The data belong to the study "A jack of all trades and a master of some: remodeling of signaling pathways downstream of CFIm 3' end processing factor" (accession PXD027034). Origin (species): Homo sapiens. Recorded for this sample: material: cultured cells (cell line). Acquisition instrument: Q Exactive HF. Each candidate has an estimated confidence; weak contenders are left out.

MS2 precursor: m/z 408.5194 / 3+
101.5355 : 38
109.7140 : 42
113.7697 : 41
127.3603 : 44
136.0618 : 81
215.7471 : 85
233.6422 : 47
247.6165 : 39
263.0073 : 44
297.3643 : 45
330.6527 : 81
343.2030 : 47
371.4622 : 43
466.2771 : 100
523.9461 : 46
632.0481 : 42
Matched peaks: no assignments
Candidates: no peptide assigned
Precursor neutral mass: 1222.536 Da